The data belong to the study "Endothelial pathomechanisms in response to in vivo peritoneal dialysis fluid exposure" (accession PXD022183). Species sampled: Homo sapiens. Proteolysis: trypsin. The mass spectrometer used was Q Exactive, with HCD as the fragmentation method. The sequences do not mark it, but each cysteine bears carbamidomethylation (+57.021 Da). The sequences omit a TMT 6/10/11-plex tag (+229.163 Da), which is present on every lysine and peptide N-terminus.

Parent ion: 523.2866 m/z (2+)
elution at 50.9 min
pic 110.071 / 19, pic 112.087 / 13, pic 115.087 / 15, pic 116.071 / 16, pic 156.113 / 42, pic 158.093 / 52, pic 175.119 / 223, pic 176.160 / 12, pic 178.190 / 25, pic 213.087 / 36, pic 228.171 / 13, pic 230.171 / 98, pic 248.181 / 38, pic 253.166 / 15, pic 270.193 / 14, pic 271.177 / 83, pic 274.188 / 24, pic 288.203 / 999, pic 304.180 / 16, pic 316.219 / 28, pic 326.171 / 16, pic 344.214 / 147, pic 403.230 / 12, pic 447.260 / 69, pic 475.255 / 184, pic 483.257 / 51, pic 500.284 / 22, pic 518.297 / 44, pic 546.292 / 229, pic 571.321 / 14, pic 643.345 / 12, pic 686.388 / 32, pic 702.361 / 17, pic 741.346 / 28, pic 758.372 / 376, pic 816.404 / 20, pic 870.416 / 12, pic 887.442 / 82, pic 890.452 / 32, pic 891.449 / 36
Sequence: NMAPDLR
Confidence in the match: 99%
Mods: only the fixed ones | Calculated monoisotopic mass: 1044.5589 Da | Mass error: -0.2 ppm | Matched intensity: 86% | Cleavages seen: 6 of 6 | Precursor neutral mass: 1044.559 Da | Order not shown by the fragments: none
Assigned peaks: 175.12 (y1), 288.20 (y2), 403.23 (y3), 500.28 (y4), 571.32 (y5), 702.36 (y6), 344.21 (b1), 475.26 (b2), 546.29 (b3), 643.35 (b4), 758.37 (b5), 158.09 (y1-NH3), 270.19 (y2-H2O), 271.18 (y2-NH3), 483.26 (y4-NH3), 741.35 (b5-NH3), 316.22 (a1), 447.26 (a2), 518.30 (a3), 213.09 (internal PD), 326.17 (internal PDL), 112.09 (imm. R-NH3), 230.17 (intact tag)